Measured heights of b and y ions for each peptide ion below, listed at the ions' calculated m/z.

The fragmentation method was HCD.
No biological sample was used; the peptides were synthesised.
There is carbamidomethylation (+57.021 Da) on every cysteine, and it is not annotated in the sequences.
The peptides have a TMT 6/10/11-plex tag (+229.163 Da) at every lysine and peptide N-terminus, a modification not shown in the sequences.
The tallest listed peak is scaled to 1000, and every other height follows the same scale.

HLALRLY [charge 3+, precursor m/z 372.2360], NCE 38
(182.081, 30) (y1)
(184.118, 190) (b1^2+)
(240.660, 30) (b2^2+)
(276.179, 20) (b3^2+)
(295.165, 50) (y2)
(367.229, 1000) (b1)
(410.771, 20) (b5^2+)
(451.266, 80) (y3)
(480.313, 80) (b2)
(551.350, 60) (b3)
(564.350, 260) (y4)
(635.388, 390) (y5)
(748.472, 60) (y6)

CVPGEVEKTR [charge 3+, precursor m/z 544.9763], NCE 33
(175.119, 380) (y1)
(276.167, 30) (y2)
(317.216, 450) (y3^2+)
(390.201, 190) (b1)
(431.271, 1000) (y5^2+)
(489.269, 380) (b2)
(495.793, 40) (y6^2+)
(524.303, 180) (y7^2+)
(572.830, 680) (y8^2+)
(622.364, 350) (y9^2+)
(643.344, 110) (b4)
(679.381, 240) (b8^2+)
(729.905, 200) (b9^2+)
(772.386, 530) (b5)
(871.455, 50) (b6)
(1000.497, 60) (b7)
(1144.652, 60) (y8)

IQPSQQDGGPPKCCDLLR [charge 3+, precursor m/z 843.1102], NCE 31
(175.119, 120) (y1)
(288.203, 10) (y2)
(343.254, 190) (b1)
(401.287, 240) (y3)
(471.313, 340) (b2)
(645.847, 20) (y8^2+)
(655.398, 40) (b4)
(676.345, 10) (y5)
(694.373, 170) (y9^2+)
(722.884, 60) (y10^2+)
(751.394, 1000) (y11^2+)
(783.456, 50) (b5)
(808.908, 50) (y12^2+)
(836.375, 40) (y6)
(846.478, 40) (b12^2+)
(872.937, 40) (y13^2+)
(911.515, 30) (b6)
(926.493, 10) (b13^2+)
(936.967, 10) (y14^2+)
(980.483, 30) (y15^2+)
(1006.508, 20) (b14^2+)
(1026.542, 360) (b7)
(1029.009, 390) (y16^2+)
(1064.022, 260) (b15^2+)
(1083.563, 40) (b8)
(1093.038, 110) (y17^2+)
(1120.564, 50) (b16^2+)
(1140.585, 110) (b9)
(1177.106, 110) (b17^2+)
(1290.686, 40) (y8)
(1387.739, 30) (y9)
(1501.782, 40) (y11)
(1616.809, 10) (y12)

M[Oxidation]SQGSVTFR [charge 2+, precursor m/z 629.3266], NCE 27
(175.119, 1000) (y1)
(322.187, 151) (y2)
(377.206, 455) (b1)
(423.235, 121) (y3)
(464.238, 121) (b2)
(592.296, 121) (b3)
(609.336, 91) (y5)
(666.357, 242) (y6)
(736.350, 121) (b5)
(794.416, 212) (y7)
(835.418, 333) (b6)
(881.448, 364) (y8)
(936.466, 182) (b7)
(1083.534, 212) (b8)

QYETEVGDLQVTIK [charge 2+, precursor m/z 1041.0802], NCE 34
(358.229, 750) (b1)
(376.276, 1000) (y1)
(489.360, 380) (y2)
(521.292, 280) (b2)
(590.407, 690) (y3)
(650.335, 490) (b3)
(689.476, 320) (y4)
(751.382, 210) (b4)
(817.534, 180) (y5)
(880.425, 580) (b5)
(930.619, 380) (y6)
(979.493, 360) (b6)
(1036.515, 80) (b7)
(1045.646, 60) (y7)
(1102.667, 310) (y8)
(1151.542, 430) (b8)
(1201.735, 120) (y9)
(1264.626, 100) (b9)
(1330.778, 50) (y10)
(1392.684, 120) (b10)
(1431.826, 70) (y11)
(1491.753, 70) (b11)
(1560.868, 30) (y12)
(1592.801, 30) (b12)
(1705.885, 10) (b13)
(1723.932, 40) (y13)

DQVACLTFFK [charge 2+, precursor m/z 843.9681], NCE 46
(345.197, 1000) (b1)
(376.276, 270) (y1)
(473.256, 990) (b2)
(523.344, 180) (y2)
(572.324, 430) (b3)
(643.361, 350) (b4)
(670.413, 90) (y3)
(771.460, 60) (y4)
(803.392, 210) (b5)
(884.544, 20) (y5)
(916.476, 50) (b6)
(1017.524, 30) (b7)

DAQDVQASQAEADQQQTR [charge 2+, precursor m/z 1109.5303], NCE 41
(175.119, 120) (y1)
(276.167, 30) (y2)
(345.197, 440) (b1)
(404.225, 30) (y3)
(416.234, 200) (b2)
(532.284, 50) (y4)
(544.293, 190) (b3)
(659.320, 1000) (b4)
(660.342, 670) (y5)
(758.388, 230) (b5)
(846.406, 130) (y7)
(886.447, 260) (b6)
(957.484, 130) (b7)
(975.449, 20) (y8)
(1044.516, 60) (b8)
(1046.486, 80) (y9)
(1172.574, 50) (b9)
(1174.545, 20) (y10)
(1243.612, 20) (b10)
(1261.577, 110) (y11)
(1332.614, 130) (y12)
(1460.672, 80) (y13)
(1559.741, 140) (y14)
(1873.864, 30) (y17)

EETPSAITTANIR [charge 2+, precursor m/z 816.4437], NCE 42
(175.119, 1000) (y1)
(288.203, 130) (y2)
(359.213, 670) (b1)
(402.246, 80) (y3)
(473.283, 120) (y4)
(488.255, 760) (b2)
(574.331, 90) (y5)
(589.303, 430) (b3)
(675.378, 90) (y6)
(773.388, 220) (b5)
(788.462, 70) (y7)
(844.425, 480) (b6)
(859.500, 60) (y8)
(946.532, 50) (y9)
(957.509, 120) (b7)
(1043.584, 280) (y10)
(1058.557, 40) (b8)
(1144.632, 70) (y11)
(1230.641, 10) (b10)
(1273.675, 60) (y12)

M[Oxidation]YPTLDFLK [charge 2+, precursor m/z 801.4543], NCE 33
(376.276, 910) (y1)
(377.206, 760) (b1)
(489.360, 310) (y2)
(531.823, 30) (y7^2+)
(540.269, 430) (b2)
(613.355, 50) (y8^2+)
(636.428, 1000) (y3)
(738.369, 40) (b4)
(751.455, 270) (y4)
(851.453, 50) (b5)
(864.539, 130) (y5)
(965.587, 60) (y6)
(966.480, 120) (b6)
(1062.640, 500) (y7)
(1113.549, 30) (b7)
(1225.703, 120) (y8)

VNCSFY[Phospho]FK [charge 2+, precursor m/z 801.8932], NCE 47
(329.239, 1000) (b1)
(376.276, 860) (y1)
(443.282, 680) (b2)
(523.344, 470) (y2)
(603.312, 360) (b3)
(690.344, 410) (b4)
(766.374, 100) (y3)
(837.413, 240) (b5)
(913.442, 40) (y4)
(1000.474, 100) (y5)

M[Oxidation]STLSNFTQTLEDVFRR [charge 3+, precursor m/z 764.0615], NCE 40
(175.119, 940) (y1)
(239.648, 50) (y3^2+)
(289.182, 1000) (y4^2+)
(331.220, 40) (y2)
(346.696, 220) (y5^2+)
(377.206, 60) (b1)
(411.217, 40) (y6^2+)
(464.238, 50) (b2)
(467.759, 90) (y7^2+)
(478.288, 70) (y3)
(518.283, 170) (y8^2+)
(565.285, 220) (b3)
(577.357, 350) (y4)
(582.312, 60) (y9^2+)
(632.836, 100) (y10^2+)
(678.369, 200) (b4)
(692.384, 140) (y5)
(706.370, 80) (y11^2+)
(763.392, 60) (y12^2+)
(765.401, 140) (b5)
(806.908, 80) (y13^2+)
(821.426, 110) (y6)
(863.450, 200) (y14^2+)
(879.444, 460) (b6)
(913.973, 270) (y15^2+)
(934.510, 230) (y7)
(957.489, 220) (y16^2+)
(1026.513, 210) (b7)
(1035.558, 500) (y8)
(1127.560, 40) (b8)
(1163.617, 80) (y9)
(1255.619, 30) (b9)
(1264.664, 70) (y10)